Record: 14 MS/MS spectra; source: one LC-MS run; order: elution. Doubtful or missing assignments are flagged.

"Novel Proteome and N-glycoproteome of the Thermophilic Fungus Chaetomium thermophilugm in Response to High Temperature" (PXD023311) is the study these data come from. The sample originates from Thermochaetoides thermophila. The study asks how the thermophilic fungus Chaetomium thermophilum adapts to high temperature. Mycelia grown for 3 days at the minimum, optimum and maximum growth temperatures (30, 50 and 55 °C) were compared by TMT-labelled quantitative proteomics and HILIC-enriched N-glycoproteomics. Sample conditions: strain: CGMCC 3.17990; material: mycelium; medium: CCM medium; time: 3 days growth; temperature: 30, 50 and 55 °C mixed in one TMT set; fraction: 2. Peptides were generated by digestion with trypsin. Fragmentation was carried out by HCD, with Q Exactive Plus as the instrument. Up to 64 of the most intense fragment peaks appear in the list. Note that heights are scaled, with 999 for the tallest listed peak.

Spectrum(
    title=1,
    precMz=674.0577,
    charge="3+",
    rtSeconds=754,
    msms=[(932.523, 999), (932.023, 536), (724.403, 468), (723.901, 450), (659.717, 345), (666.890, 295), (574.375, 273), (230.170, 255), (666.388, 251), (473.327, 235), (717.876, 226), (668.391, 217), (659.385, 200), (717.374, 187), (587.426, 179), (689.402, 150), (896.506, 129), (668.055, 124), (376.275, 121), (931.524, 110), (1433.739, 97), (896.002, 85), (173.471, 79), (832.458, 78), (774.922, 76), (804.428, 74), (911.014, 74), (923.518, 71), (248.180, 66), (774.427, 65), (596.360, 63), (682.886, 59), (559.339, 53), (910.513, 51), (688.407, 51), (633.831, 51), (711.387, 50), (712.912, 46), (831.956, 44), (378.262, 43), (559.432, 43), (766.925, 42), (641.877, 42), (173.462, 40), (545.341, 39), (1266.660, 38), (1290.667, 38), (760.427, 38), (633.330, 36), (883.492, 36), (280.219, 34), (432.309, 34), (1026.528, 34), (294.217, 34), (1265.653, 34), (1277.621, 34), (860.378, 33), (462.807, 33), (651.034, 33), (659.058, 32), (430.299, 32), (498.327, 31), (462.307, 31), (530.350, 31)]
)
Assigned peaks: -
Peptide: none found

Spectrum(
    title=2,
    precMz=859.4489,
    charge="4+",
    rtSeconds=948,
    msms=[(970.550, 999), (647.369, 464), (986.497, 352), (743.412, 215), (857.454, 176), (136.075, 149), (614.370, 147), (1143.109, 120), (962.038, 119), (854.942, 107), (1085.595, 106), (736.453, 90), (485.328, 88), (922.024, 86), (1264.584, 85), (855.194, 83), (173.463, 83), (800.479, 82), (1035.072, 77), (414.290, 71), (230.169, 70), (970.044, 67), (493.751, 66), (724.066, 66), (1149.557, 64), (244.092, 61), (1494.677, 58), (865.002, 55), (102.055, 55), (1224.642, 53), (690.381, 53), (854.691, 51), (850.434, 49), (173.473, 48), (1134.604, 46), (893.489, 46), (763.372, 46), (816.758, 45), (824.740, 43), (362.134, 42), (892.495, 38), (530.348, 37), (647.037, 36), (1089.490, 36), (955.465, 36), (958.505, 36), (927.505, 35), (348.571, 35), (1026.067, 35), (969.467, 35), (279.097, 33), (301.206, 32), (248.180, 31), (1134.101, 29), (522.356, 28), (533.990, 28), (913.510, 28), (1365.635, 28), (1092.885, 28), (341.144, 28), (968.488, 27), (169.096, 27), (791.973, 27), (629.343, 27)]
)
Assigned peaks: y3 530.348; y5^2+ 522.356; y5^3+ 348.571; y9^2+ 736.453; y10^2+ 800.479; y10^3+ 533.990; y11^2+ 865.002; y12^2+ 922.024; y13^2+ 970.550; y13^3+ 647.369; y14^2+ 1035.072; y14^3+ 690.381; y15^2+ 1085.595; y15^3+ 724.066; y16^2+ 1143.109; y17^2+ 1224.642; y17^3+ 816.758; b1 301.206; b2 414.290; b3 485.328; b4 614.370; b5 743.412; b6 857.454; b7 986.497; b8 1149.557; b9 1264.584; b10 1365.635; b11 1494.677; y10-NH3^2+ 791.973; y12-NH3^2+ 913.510; y13-NH3^2+ 962.038; y14-H2O^2+ 1026.067; y16-H2O^2+ 1134.101; y16-NH3^2+ 1134.604; b7-H2O 968.488; b7-NH3 969.467; a7 958.505; prec-H2O^4+ 854.691; prec-NH3^4+ 854.942; int(EN) 244.092; int(YD) 279.097; int(EPN) 341.144; imm(E) 102.055; imm(Y) 136.075; cleaved tag 230.169; prec-NH3^4+ isotope 855.194
Peptide: [TMT6plex]-ALAEENEYDTEPNEQGEIEK[TMT6plex]RPGK[TMT6plex] as its M+1 isotope, probability 0.99
Molecular formula: C139[13C]12H240N35[15N]3O52
Matched intensity: 86%
Protein match: quinol--cytochrome-c reductase (CTHT_0059510, G0SES2)
Organism: Chaetomium thermophilum
Order not shown by the fragments: G16-E19, K20-R21, P22-K24

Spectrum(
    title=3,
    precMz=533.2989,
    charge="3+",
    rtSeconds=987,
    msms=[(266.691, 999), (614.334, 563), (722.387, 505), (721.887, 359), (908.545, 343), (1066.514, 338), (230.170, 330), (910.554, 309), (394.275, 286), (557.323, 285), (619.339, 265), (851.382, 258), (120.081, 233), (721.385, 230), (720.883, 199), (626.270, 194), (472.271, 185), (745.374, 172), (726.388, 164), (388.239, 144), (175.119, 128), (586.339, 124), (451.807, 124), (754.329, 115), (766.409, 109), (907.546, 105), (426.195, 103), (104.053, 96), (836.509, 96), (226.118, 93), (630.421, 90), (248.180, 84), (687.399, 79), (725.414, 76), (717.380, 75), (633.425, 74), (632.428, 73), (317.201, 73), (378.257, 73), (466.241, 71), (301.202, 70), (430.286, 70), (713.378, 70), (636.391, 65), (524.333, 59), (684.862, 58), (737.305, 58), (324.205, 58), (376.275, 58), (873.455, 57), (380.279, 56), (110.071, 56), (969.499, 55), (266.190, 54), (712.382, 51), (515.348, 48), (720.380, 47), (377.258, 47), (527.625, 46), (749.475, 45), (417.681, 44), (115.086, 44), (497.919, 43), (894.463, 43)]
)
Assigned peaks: y1 175.119; y2^2+ 266.691; y3^2+ 324.205; b3 472.271; b4 619.339; b5 766.409; b6 894.463; b8 1066.514; b9^2+ 712.382; y2-NH3 515.348; y4-NH3 687.399; prec-NH3^3+ 527.625; imm(F) 120.081; cleaved tag 230.170
Peptide: [TMT6plex]-GNAFFQGN[Deamidated]K[TMT6plex]R, probability 0.99
Molecular formula: C66[13C]8H114N18[15N]2O19
Precursor error: -1.8 ppm
Matched intensity: 31%
Protein match: 1,3-beta-glucanosyltransferase (CTHT_0035460, G0S6S8)
Organism: Chaetomium thermophilum
Order not shown by the fragments: G1-A3

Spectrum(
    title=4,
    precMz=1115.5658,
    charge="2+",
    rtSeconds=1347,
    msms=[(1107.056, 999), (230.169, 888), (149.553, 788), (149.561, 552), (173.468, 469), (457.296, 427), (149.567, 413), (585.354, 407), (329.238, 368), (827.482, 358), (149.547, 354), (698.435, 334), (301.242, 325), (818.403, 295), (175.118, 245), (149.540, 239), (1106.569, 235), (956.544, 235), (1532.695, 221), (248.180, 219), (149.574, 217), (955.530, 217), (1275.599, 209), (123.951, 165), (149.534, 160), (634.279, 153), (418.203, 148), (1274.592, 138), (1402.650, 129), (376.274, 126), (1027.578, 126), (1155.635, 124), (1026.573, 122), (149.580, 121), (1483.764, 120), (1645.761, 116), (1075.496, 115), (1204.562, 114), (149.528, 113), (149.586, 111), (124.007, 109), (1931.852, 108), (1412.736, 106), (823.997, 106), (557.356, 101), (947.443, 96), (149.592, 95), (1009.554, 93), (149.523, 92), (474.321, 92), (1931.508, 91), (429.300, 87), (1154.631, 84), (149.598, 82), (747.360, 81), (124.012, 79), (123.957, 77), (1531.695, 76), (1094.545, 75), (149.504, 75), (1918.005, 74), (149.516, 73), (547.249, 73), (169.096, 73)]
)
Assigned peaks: y1 175.118; y3 418.203; y4 547.249; y5 634.279; y6 747.360; y7 818.403; y8 947.443; y9 1075.496; y11 1274.592; y12 1402.650; y13 1531.695; b1 329.238; b2 457.296; b3 585.354; b4 698.435; b5 827.482; b6 955.530; b7 1026.573; b8 1154.631; b7-NH3 1009.554; a1 301.242; a2 429.300; a3 557.356; cleaved tag 230.169; b7 isotope 1027.578; b8 isotope 1155.635; y11 isotope 1275.599; y13 isotope 1532.695
Peptide: [TMT6plex]-VQQLEQAQQEALSENER as its M+1 isotope, probability 0.80 or [TMT6plex]-VQQLEQAQ[Deamidated]QEALSENER, probability 0.10
Protein match: BZIP domain-containing protein (CTHT_0012120, G0S127)
Organism: Chaetomium thermophilum

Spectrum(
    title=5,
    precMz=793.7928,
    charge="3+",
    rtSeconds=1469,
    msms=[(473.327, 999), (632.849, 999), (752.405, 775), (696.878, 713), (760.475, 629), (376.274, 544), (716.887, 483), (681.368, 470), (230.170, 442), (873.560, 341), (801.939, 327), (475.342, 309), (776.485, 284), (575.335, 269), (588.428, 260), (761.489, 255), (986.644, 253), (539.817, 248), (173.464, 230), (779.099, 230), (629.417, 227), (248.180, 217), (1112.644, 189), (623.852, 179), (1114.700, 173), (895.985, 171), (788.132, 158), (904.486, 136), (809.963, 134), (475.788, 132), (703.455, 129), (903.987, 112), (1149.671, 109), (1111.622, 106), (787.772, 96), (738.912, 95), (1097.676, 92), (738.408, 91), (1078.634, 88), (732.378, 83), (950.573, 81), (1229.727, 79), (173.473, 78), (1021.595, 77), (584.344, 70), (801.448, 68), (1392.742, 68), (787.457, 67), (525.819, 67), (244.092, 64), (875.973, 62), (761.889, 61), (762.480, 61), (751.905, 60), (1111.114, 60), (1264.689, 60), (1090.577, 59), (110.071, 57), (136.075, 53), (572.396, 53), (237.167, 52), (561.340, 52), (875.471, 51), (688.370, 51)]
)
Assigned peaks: y1 376.274; y2 473.327; y2^2+ 237.167; y3 572.396; y4 629.417; y5 776.485; b8^2+ 623.852; b9^2+ 681.368; b10^2+ 716.887; b11^2+ 752.405; b12^2+ 801.939; b13^2+ 875.471; b14^2+ 903.987; prec-H2O^3+ 787.457; prec-NH3^3+ 787.772; cleaved tag 230.170; b13^2+ isotope 875.973; b14^2+ isotope 904.486
Peptide: [TMT6plex]-TK[TMT6plex]GGSLEDDAAVFGVPK[TMT6plex] as its M+1 isotope, probability 0.99
Molecular formula: C98[13C]12H179N22[15N]3O32
Matched intensity: 40%
Protein match: Cyclin-like domain-containing protein (CTHT_0069020, G0SH78)
Organism: Chaetomium thermophilum
Order not shown by the fragments: T1-D8

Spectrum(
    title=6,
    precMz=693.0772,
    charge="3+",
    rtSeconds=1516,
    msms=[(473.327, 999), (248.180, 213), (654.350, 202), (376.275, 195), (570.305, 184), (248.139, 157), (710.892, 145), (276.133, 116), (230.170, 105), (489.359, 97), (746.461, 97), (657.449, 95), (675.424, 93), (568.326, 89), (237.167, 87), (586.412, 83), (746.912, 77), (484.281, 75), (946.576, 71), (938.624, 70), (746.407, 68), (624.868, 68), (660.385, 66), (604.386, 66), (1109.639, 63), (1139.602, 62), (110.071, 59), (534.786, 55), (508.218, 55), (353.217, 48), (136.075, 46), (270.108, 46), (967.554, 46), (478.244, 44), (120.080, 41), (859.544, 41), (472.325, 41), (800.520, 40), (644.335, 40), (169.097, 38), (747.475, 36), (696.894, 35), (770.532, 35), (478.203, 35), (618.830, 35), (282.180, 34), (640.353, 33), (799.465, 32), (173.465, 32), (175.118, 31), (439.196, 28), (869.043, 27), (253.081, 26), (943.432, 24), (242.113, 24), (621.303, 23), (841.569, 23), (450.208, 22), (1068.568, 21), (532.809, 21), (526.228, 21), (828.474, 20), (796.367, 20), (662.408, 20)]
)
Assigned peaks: y1 376.275; y2 473.327; y2^2+ 237.167; y3 586.412; y4 657.449; y5 770.532; y6 841.569; y7 938.624; b6^2+ 478.244; b7 1068.568; b7^2+ 534.786; b8 1139.602; b8^2+ 570.305; b9^2+ 618.830; b10^2+ 654.350; b11^2+ 710.892; b12^2+ 746.407; int(PA) 169.097; int(IAP) 282.180; int(IAPA) 353.217; imm(H) 110.071; imm(F) 120.080; cleaved tag 230.170; b12^2+ isotope 746.912
Peptide: [TMT6plex]-DPAH[Carbamidomethyl]FTIAPALAIPK[TMT6plex], probability 0.40 or [TMT6plex]-D[Carbamidomethyl]PAHFTIAPALAIPK[TMT6plex], probability 0.35

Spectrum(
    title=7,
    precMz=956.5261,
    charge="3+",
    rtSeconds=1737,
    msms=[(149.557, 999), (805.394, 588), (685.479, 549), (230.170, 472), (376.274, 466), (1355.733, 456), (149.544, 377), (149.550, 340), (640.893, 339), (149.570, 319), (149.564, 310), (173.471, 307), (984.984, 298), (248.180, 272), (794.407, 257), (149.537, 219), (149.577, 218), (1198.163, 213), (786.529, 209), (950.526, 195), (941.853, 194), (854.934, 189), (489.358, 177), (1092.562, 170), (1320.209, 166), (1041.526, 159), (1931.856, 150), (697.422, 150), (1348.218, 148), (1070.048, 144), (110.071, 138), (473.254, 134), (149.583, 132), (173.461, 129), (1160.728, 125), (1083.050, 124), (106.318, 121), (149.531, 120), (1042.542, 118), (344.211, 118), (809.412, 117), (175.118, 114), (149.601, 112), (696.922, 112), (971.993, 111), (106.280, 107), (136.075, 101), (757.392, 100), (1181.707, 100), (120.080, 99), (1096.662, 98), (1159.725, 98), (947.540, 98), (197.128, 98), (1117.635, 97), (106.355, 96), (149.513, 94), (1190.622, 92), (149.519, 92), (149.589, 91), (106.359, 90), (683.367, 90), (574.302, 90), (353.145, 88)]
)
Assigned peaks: y1 376.274; y2 489.358; y4 685.479; y5 786.529; y8 1159.725; y16^2+ 1198.163; b1 344.211; b2 473.254; b5 1117.635; b7^2+ 683.367; b9^2+ 805.394; b10^2+ 854.934; b12^2+ 984.984; b13^2+ 1041.526; b14-H2O^2+ 1083.050; prec-H2O^3+ 950.526; imm(Y) 136.075; cleaved tag 230.170; y8 isotope 1160.728
Peptide: [TMT6plex]-NEWTK[TMT6plex]PEEDVPYLTPVLK[TMT6plex] with a sodium ion in place of a proton (+21.982 Da); the site is not settled, probability 0.90
Protein match: Cytochrome b-c1 complex subunit 7 (CTHT_0063540, G0SEF3)
Organism: Chaetomium thermophilum

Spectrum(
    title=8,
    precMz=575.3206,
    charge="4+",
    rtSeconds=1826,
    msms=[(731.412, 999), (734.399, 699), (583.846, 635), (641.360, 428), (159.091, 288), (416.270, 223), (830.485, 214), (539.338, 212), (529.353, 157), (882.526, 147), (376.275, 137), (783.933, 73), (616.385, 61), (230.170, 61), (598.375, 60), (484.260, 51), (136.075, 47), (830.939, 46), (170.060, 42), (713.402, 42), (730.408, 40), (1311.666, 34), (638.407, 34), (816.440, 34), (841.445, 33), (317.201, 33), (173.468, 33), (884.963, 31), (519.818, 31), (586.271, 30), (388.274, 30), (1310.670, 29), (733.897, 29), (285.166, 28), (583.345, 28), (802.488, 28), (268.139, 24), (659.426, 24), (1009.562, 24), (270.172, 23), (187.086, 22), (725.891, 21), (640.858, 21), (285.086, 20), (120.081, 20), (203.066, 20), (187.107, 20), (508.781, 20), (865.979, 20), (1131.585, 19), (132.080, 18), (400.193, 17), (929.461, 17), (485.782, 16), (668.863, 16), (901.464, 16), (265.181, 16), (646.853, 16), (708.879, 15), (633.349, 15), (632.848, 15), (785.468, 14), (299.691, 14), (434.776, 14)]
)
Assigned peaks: y1 376.275; y2 539.338; y2^2+ 270.172; y3 638.407; y4 785.468; y5 882.526; y6^2+ 519.818; y7^2+ 583.846; y8^2+ 641.360; y9^2+ 734.399; y10^2+ 783.933; y11^2+ 841.445; y12^2+ 884.963; b1 317.201; b2 416.270; b3 529.353; b4 616.385; b5 731.412; b6 830.485; b8 1131.585; y8-NH3^2+ 632.848; y9-NH3^2+ 725.891; b4-H2O 598.375; b5-H2O 713.402; a2 388.274; a6 802.488; int(SD) 203.066; int(QR) 285.166; int(DQR) 400.193; int(WDQR) 586.271; imm(F) 120.081; imm(Y) 136.075; imm(W) 159.091; cleaved tag 230.170; y8-NH3^2+ isotope 633.349
Peptide: [TMT6plex]-SVLSDVWDQRPFVYK[TMT6plex] as its M+1 isotope, probability 0.99
Molecular formula: C102[13C]8H167N23[15N]2O28
Matched intensity: 87%
Protein match: Glutaredoxin-like protein (CTHT_0060080, G0SEX9)
Organism: Chaetomium thermophilum
Order not shown by the fragments: none

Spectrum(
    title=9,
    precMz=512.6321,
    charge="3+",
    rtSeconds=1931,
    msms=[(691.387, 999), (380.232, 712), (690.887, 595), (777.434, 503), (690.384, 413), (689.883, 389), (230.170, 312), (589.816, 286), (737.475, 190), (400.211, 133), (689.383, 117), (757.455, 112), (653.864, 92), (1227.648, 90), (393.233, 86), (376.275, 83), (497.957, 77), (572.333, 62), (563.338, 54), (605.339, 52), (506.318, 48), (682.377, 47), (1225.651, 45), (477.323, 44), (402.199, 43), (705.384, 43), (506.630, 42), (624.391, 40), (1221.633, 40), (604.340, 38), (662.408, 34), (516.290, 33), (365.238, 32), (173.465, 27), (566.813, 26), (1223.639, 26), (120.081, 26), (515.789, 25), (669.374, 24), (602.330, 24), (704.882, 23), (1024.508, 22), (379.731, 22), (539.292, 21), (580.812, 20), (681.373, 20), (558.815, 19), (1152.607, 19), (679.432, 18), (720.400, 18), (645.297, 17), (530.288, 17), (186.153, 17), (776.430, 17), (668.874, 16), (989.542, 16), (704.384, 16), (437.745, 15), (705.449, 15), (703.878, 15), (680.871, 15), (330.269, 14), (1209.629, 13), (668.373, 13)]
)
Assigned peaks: y1 376.275; y2 477.323; y3 624.391; y4 737.475; y5^2+ 437.745; y7^2+ 515.789; y8^2+ 572.333; b1 393.233; b2 506.318; b3 563.338; b4 662.408; a1 365.238; prec-H2O^3+ 506.630; imm(F) 120.081; cleaved tag 230.170
Peptide: [TMT6plex]-YLGVDLFTK[TMT6plex] + a sodium ion in place of a proton (+21.982 Da) (site open), probability 0.40

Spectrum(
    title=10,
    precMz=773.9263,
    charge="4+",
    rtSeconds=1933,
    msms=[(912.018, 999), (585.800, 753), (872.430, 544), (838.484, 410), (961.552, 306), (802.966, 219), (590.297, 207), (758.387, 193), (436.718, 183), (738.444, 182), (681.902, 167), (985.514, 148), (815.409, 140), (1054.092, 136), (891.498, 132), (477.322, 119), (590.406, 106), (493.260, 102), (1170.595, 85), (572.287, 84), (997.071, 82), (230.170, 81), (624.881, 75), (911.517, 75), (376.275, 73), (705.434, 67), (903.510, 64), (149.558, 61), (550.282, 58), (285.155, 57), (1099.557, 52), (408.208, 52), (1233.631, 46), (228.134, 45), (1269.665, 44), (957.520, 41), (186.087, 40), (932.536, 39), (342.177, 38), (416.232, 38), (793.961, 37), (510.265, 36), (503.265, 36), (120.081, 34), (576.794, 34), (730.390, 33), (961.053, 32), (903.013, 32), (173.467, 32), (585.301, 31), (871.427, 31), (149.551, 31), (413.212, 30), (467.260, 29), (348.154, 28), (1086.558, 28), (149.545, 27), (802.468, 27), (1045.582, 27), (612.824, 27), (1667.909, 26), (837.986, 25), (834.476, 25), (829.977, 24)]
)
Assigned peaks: y1 376.275; y2 477.322; y3 590.406; y4 705.434; y5 834.476; y6 891.498; y7^2+ 624.881; y8^2+ 681.902; y9^2+ 738.444; y10^2+ 802.966; y11^2+ 838.484; y12^2+ 912.018; y13^2+ 961.552; y14^2+ 997.071; y15^2+ 1054.092; b2 416.232; b3 503.265; b4 590.297; b6 758.387; b7 815.409; b8 872.430; b9 985.514; b10 1099.557; b11 1170.595; b12 1269.665; y10-H2O^2+ 793.961; y11-NH3^2+ 829.977; y12-H2O^2+ 903.013; y12-NH3^2+ 903.510; y15-NH3^2+ 1045.582; b4-H2O 572.287; a6 730.390; a9 957.520; int(NA) 186.087; int(LN) 228.134; int(GLN) 285.155; int(GGLN) 342.177; int(FAE) 348.154; int(PAGGLN) 510.265; imm(F) 120.081; cleaved tag 230.170
Peptide: [TMT6plex]-ADSSPAGGLNAVFAEINK[TMT6plex]GEDITK[TMT6plex] as its M+1 isotope, probability 0.99
Molecular formula: C127[13C]12H226N31[15N]3O44
Matched intensity: 75%
Protein match: Adenylyl cyclase-associated protein (CTHT_0034130, G0S645)
Organism: Chaetomium thermophilum
Order not shown by the fragments: A1-D2, P5-A6

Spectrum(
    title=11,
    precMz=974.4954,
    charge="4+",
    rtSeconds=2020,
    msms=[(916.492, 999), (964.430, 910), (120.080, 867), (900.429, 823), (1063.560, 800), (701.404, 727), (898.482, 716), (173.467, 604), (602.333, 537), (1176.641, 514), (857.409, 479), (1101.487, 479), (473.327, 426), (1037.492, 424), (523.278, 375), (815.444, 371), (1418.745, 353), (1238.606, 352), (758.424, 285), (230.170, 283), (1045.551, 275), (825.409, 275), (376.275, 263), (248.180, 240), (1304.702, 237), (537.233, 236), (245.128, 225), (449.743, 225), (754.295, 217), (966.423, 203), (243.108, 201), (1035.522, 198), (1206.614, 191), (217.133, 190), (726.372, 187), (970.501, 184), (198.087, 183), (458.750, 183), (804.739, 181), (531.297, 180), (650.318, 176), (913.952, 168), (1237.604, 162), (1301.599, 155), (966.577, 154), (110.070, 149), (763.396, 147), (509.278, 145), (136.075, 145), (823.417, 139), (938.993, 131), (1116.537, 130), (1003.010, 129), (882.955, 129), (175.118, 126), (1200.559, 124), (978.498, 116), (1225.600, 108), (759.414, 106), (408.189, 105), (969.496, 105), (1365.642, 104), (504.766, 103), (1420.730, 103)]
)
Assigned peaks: y1 175.118; y7 754.295; y9 964.430; y10 1101.487; y11 1200.559; y12 1301.599; y16^2+ 857.409; y17^2+ 913.952; y18^2+ 970.501; y20^2+ 1116.537; y22^2+ 1238.606; b3 531.297; b4 602.333; b5 701.404; b6 758.424; b7 815.444; b8 916.492; b9 1063.560; b10 1176.641; b11 1304.702; b12 1418.745; y9-CH4SO 900.429; y10-CH4SO 1037.492; y12-CH4SO 1237.604; y16-CH4SO^2+ 825.409; y22-CH4SO^2+ 1206.614; b8-H2O 898.482; b9-H2O 1045.551; int(PF-CO) 217.133; int(QN) 243.108; int(PF) 245.128; int(PFY) 408.189; int(PFYE) 537.233; int(PFYEL) 650.318; int(PFYELL) 763.396; imm(H) 110.070; imm(F) 120.080; imm(Y) 136.075; cleaved tag 230.170
Peptide: [TMT6plex]-ATEAVGGTFIQNPFYELLGQQVTVHPIGGAC[Carbamidomethyl]M[Oxidation]SR as its M+1 isotope, probability 0.99
Molecular formula: C169[13C]4H270N45[15N]O52S2
Matched intensity: 74%
Protein match: Cholesterol oxidase (CTHT_0027980, G0S7F7)
Organism: Chaetomium thermophilum
Order not shown by the fragments: A1-E3, P13-F14, Y15-E16, G19-V22, P26-I27, G28-S33

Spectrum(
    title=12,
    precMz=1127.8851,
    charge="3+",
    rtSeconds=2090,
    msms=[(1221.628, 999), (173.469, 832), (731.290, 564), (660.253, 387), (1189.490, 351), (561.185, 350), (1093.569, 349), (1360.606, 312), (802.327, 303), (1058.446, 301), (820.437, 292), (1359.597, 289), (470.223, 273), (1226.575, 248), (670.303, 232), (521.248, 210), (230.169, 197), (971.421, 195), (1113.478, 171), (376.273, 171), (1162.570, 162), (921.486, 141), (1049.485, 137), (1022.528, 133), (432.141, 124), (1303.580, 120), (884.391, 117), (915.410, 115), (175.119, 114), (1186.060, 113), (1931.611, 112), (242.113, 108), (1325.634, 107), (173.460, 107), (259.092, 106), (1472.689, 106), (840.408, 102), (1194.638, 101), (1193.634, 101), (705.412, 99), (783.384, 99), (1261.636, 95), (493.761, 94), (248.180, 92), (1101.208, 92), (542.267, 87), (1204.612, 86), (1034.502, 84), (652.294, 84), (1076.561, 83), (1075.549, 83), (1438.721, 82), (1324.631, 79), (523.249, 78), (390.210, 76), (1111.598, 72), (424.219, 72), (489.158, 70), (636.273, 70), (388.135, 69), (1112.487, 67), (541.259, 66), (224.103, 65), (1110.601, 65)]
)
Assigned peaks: y1 175.119; y4 390.210; y5 521.248; y6 636.273; y8 884.391; y9 971.421; y10 1058.446; y11 1189.490; y13 1359.597; y14 1472.689; b4 705.412; b5 820.437; b6 921.486; b7 1022.528; b8 1093.569; b9 1221.628; b8-H2O 1075.549; b9-NH3 1204.612; a9 1193.634; cleaved tag 230.169; b8-H2O isotope 1076.561; a9 isotope 1194.638; y13 isotope 1360.606
Peptide: [TMT6plex]-FQSLDTTAQP[Oxidation]GSLDAELGIMSSTFDMSGAR as its M+3 isotope, probability 0.90
Molecular formula: C140[13C]4H229N36[15N]O52S2
Matched intensity: 43%
Protein match: Pre-mRNA-splicing factor PRP46 (CTHT_0008910, G0S066)
Organism: Chaetomium thermophilum
Order not shown by the fragments: F1-L4, P10-E16, G18-I19, T23-F24, S27-A29

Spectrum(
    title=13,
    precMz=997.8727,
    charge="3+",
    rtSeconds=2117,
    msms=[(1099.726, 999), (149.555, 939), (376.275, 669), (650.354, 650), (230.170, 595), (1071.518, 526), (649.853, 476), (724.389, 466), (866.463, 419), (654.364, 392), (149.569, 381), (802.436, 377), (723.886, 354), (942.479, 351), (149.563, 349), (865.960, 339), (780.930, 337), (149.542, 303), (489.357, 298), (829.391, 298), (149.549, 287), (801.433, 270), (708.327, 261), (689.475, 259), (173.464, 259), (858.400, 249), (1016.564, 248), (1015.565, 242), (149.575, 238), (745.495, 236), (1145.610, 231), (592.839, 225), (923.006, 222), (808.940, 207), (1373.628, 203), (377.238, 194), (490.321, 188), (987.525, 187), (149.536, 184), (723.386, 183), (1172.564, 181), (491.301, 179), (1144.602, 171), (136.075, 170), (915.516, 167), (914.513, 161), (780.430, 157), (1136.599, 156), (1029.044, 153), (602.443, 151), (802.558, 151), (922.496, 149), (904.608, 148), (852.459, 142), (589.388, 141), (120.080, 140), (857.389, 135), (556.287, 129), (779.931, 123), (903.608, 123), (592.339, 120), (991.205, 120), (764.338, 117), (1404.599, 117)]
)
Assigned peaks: y1 376.275; y2 489.357; y3 602.443; y4 689.475; y5 802.558; y6 903.608; y8 1099.726; b5 829.391; b6 942.479; b7 1071.518; b8 1172.564; imm(Y) 136.075; cleaved tag 230.170; y6 isotope 904.608
Peptide: [TMT6plex]-YYDSALETNEEAYLPVTLSLLK[TMT6plex] as its M+1 isotope, probability 0.99
Molecular formula: C132[13C]8H218N26[15N]2O43
Matched intensity: 28%
Protein match: Ubiquitin-protein ligase-like protein (CTHT_0054870, G0SBU9)
Organism: Chaetomium thermophilum
Order not shown by the fragments: Y1-A5, N9-L14, P15-V16

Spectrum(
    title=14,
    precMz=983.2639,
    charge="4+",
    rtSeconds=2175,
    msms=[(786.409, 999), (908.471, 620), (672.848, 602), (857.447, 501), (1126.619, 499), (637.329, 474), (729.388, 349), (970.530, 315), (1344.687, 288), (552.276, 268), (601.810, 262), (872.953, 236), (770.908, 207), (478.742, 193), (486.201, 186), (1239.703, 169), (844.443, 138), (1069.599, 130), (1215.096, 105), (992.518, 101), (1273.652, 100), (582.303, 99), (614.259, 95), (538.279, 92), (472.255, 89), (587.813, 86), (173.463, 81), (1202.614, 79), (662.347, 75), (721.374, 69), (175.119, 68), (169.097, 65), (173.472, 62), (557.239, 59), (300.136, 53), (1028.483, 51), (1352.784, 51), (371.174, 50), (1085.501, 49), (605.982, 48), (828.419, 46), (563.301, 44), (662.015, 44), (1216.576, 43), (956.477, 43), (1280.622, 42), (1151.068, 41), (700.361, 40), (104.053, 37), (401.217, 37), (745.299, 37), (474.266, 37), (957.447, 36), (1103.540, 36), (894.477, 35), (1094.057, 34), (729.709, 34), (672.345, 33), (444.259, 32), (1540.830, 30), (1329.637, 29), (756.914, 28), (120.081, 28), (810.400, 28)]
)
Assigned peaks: y1 175.119; y4 474.266; y7 729.388; y8 786.409; y9 857.447; y10 970.530; y11 1069.599; y12 1126.619; y13 1239.703; y14 1352.784; b3 563.301; b4 700.361; b6 828.419; b7 956.477; b7^2+ 478.742; b8 1103.540; b8^2+ 552.276; b9 1202.614; b9^2+ 601.810; b10 1273.652; b10^2+ 637.329; b11 1344.687; b11^2+ 672.848; b12^2+ 721.374; b13^2+ 770.908; b14^2+ 844.443; b15^2+ 872.953; b16^2+ 908.471; b18^2+ 992.518; b21^2+ 1151.068; b23^2+ 1215.096; b6-H2O 810.400; int(AP) 169.097; int(PAM) 300.136; int(APAM) 371.174; int(PVFG) 401.217; int(PVFGA) 472.255; int(PAMAD) 486.201; int(PAMADA) 557.239; imm(M) 104.053; imm(F) 120.081
Peptide: [TMT6plex]-FADHGAQFVAAPVFGAPAMADAGM[Oxidation]LIGVLAGPSAAVER as its M+2 isotope, probability 0.85 or [TMT6plex]-FADHGAQFVAAPVFGAPAM[Oxidation]ADAGMLIGVLAGPSAAVER as its M+2 isotope, probability 0.05
Molecular formula: C174[13C]4H276N45[15N]O50S2
Matched intensity: 87%
Protein match: 6-phosphogluconate dehydrogenase NADP-binding domain-containing protein (CTHT_0032980, G0S5H5)
Organism: Chaetomium thermophilum
Order not shown by the fragments: F1-D3, G5-A6, P17-A18, M19-D21, A22-G23, P32-A34, A35-E37